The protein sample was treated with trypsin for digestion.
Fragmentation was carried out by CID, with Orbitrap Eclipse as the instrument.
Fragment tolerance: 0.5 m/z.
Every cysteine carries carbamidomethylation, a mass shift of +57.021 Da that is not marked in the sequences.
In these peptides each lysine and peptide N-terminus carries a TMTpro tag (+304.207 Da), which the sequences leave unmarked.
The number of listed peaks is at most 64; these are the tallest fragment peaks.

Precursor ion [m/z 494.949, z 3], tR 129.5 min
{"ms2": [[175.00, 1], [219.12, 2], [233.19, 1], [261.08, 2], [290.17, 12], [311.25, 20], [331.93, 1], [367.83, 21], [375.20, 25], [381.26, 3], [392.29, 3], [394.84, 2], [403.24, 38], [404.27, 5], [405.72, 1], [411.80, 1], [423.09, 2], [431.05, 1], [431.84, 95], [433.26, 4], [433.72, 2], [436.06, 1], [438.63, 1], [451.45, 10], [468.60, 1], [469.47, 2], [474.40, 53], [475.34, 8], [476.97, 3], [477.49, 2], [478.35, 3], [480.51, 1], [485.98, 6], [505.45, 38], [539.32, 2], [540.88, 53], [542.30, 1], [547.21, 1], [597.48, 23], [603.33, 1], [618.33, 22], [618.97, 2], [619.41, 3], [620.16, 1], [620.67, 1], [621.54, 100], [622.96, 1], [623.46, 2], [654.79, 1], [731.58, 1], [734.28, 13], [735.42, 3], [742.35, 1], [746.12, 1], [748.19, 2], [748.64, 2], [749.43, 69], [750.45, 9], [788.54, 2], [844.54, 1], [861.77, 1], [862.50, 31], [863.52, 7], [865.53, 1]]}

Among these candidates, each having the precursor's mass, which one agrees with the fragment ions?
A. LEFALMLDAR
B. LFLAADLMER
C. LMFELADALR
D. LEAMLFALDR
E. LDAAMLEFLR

It's D: LEAMLFALDR. b and y ions matched to peaks: 5 for A, 6 for B, 2 for C, 15 for D and 3 for E.

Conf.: 99%
Annotated peaks:
290.17,y2
403.24,y3
474.40,y4
621.54,y5
311.25,y5^2
367.83,y6^2
433.26,y7^2
618.33,b3
749.43,b4
375.20,b4^2
862.50,b5
431.84,b5^2
505.45,b6^2
540.88,b7^2
597.48,b8^2
404.27,y3+i
475.34,y4+i
750.45,b4+i
863.52,b5+i